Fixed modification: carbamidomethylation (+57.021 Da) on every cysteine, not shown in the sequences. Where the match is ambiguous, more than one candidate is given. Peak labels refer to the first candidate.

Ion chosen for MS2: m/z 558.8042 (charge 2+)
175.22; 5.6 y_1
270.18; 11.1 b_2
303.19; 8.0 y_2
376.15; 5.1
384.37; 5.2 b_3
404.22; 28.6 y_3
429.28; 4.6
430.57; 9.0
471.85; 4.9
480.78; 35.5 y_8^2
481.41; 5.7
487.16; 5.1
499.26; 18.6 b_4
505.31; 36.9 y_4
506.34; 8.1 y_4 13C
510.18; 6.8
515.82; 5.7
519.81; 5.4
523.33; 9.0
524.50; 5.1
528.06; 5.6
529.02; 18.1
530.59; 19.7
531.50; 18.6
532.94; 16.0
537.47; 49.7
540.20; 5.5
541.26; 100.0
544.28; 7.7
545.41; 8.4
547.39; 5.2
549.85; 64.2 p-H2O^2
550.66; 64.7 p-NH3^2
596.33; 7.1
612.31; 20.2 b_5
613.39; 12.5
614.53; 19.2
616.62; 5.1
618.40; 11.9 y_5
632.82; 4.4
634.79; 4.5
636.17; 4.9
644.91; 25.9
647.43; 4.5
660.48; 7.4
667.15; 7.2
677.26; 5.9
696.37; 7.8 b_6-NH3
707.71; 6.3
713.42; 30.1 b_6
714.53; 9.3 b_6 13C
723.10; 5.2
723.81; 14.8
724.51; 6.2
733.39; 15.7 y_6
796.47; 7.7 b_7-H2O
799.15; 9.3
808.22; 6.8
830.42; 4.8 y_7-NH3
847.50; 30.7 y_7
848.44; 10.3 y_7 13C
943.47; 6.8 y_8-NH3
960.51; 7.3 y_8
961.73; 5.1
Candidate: [+43.0058]-LINDLTTQR
Confidence: 90%
PTMs: carbamylation on the N-terminus
Elemental formula: C46H81N15O17
Monoisotopic mass: 1115.5935 Da
Mass error: +0.3 ppm
Intensity explained: 48%
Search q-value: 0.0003
Protein: Myosin-2 (Myh2, G3UW82)
Residues: 1276-1284
Protein's organism: Mus musculus
Measured neutral mass: 1115.594 Da

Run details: Sample source (organism): Mus musculus. Recorded for this sample: strain: C57BL/6J; material: soleus muscle; treatment: hypergravity. Protein cleavage by trypsin. Acquired on LTQ Orbitrap Elite. Fragments were measured at unit resolution, so match them within 0.5 m/z.